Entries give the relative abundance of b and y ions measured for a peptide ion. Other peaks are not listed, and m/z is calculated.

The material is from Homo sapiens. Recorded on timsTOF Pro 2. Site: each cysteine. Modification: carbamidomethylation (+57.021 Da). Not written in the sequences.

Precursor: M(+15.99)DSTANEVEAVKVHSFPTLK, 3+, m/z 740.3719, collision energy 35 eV
263.070/84[b2] 350.102/64[b3] 415.232/100[y7^2] 451.149/31[b4] 458.297/80[y4] 528.814/52[y9^2] 578.348/13[y10^2] 605.366/95[y5] 613.866/32[y11^2] 636.229/79[b6]
678.388/29[y12^2] 692.398/28[y6] 727.922/63[y13^2] 765.272/56[b7] 792.443/63[y14^2] 807.875/53[b15^2] 829.457/28[y7] 849.465/31[y15^2] 884.983/16[y16^2] 935.507/31[y17^2]
979.023/41[y18^2] 1036.537/53[y19^2] 1056.620/67[y9] 1064.420/16[b10] 1155.688/69[y10] 1163.489/49[b11] 1226.726/53[y11] 1355.768/28[y12]

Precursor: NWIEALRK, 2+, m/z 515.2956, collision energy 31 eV
301.130/78[b2] 416.298/100[y3] 487.335/47[y4] 616.378/16[y5] 729.462/88[y6] 915.541/66[y7]

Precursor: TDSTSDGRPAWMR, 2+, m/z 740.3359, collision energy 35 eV
492.194/6[b5] 492.239/6[y3] 563.276/29[y4] 607.221/46[b6] 660.329/100[y5] 820.343/17[b8] 873.451/13[y7] 988.433/49[b10] 1174.512/6[b11] 1305.553/25[b12]

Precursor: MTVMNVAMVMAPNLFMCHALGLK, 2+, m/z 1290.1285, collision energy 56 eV
332.164/51[b3] 577.247/23[b5] 638.398/53[y6] 676.316/100[b6] 747.353/62[b7] 929.470/47[y8] 1400.718/66[y12] 1471.755/79[y13]

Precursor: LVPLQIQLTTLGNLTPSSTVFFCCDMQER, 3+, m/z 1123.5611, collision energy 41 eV
423.297/67[b4] 432.220/36[y3] 551.355/31[b5] 563.261/41[y4] 573.212/64[y8^2] 646.746/100[y9^2] 664.439/42[b6] 678.288/55[y5] 838.318/19[y6] 882.363/86[y14^2]
905.582/53[b8] 932.887/17[y15^2] 998.349/80[y7] 1006.630/62[b9] 1074.961/39[y18^2] 1107.677/38[b10] 1131.503/16[y19^2] 1145.417/98[y8] 1182.027/33[y20^2] 1220.761/42[b11]
1277.783/95[b12] 1292.486/70[y9] 1391.554/45[y10] 1391.826/31[b13] 1504.910/59[b14] 1605.957/16[b15]

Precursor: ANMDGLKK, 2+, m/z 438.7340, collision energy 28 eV
275.208/69[y2] 317.128/66[b3] 445.313/100[y4] 560.340/84[y5] 691.381/34[y6] 805.424/75[y7]